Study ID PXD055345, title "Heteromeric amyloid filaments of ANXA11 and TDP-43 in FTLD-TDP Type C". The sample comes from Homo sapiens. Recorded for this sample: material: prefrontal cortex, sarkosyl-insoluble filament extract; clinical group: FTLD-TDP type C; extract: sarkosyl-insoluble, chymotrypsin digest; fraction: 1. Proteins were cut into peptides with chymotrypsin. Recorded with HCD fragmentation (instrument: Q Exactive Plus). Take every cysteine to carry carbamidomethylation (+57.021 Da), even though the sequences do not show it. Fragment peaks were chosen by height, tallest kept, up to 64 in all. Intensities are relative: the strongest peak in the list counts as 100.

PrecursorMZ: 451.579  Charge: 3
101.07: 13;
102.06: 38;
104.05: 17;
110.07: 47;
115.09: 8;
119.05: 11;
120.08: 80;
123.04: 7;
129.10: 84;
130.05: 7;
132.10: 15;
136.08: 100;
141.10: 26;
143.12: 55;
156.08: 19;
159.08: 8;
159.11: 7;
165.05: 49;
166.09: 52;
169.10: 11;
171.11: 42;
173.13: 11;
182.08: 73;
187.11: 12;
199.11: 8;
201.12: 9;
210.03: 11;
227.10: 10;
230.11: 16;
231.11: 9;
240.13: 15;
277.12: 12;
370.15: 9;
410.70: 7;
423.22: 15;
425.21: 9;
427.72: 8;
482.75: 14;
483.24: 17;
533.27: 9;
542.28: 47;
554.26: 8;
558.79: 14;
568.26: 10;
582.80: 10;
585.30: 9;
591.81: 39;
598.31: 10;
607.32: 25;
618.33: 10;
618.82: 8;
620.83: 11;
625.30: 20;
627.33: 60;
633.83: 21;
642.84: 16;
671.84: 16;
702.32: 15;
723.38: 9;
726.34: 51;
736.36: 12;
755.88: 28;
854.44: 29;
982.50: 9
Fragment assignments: 136.08 -> imm. Y; 182.08 -> y1; 627.33 -> y11^2; 143.12 -> a2; 726.34 -> y6; 542.28 -> y9^2; 171.11 -> b2; 591.81 -> y10^2; 102.06 -> imm. E; 854.44 -> y7; 625.30 -> y5; 483.24 -> y8-NH3^2; 230.11 -> TQ internal; 482.75 -> y8-H2O^2; 101.07 -> imm. Q; 173.13 -> VT-CO internal; 618.33 -> y11-H2O^2; 582.80 -> y10-H2O^2; 533.27 -> y9-H2O^2; 425.21 -> y3; 201.12 -> VT internal; 982.50 -> y8; 554.26 -> y4; 618.82 -> y11-NH3^2; 427.72 -> y7^2
Top candidate: VAVTQKTAERSY
ID confidence: 0.99
Calculated monoisotopic mass: 1351.7096 Da | Intensity explained: 48% | Bonds covered: 10 of 11 | Protein match: Exocyst complex component 7 (EXOC7, Q9UPT5) | Organism: Homo sapiens | Order not shown by the fragments: R10-S11